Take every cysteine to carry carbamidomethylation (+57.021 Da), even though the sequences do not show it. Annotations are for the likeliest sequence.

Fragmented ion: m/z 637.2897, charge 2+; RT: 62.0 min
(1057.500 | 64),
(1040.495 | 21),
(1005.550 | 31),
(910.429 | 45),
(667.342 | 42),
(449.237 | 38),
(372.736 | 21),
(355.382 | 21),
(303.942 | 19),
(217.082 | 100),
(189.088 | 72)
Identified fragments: 449.237 = y4, 667.342 = y6 +AF, 910.429 = y8 +DQ, 1057.500 = y9 +F, 217.082 = b2 +SE, 189.088 = a2
Possible identities:
#1 SEFDQAFTSNK, 90%
Chemical formula: C55H80N14O21; Mass error: +2.0 ppm; Observed mass: 1272.565 Da; Residues whose order the peaks leave open: S1-E2, D4-Q5, A6-F7, T8-K11

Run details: Species listed for the study: Ramazzottius varieornatus and Hypsibius exemplaris. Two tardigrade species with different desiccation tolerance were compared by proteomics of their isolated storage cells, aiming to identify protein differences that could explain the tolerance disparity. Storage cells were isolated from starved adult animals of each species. Sample details: material: storage cells; treatment: starved 48 h. Protein cleavage by trypsin. Spectra were recorded on Orbitrap Exploris 480 using HCD fragmentation.